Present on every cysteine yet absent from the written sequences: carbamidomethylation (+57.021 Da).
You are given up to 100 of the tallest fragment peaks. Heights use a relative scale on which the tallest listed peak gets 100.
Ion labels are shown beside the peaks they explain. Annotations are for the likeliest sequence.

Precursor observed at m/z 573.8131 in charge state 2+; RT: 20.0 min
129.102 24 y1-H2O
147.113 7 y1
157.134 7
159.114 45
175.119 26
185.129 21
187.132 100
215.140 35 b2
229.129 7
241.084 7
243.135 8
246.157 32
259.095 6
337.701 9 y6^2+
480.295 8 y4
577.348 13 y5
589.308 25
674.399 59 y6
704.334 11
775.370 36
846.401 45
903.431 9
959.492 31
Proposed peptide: TLEEPPPHVK (prob. 0.99)
Mods: none | Formula: C52H83N13O16 | Precursor error: +3.1 ppm | Bonds covered: 5 of 9 | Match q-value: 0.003 | Protein: DNA polymerase III subunit gamma/tau (dnaX, Q57FY0) | Residues: 153-162 | Organism: Brucella abortus | Stretches of unproven order: T1-L2, P7-V9

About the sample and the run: Organism of origin: Brucella abortus. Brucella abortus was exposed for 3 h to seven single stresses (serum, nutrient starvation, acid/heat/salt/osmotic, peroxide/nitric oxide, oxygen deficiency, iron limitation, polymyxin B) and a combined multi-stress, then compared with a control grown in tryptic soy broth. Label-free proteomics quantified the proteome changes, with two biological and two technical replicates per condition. Recorded for this sample: strain: 104-M; material: cells. Peptides were produced with trypsin as the protease. Which instrument? Q Exactive.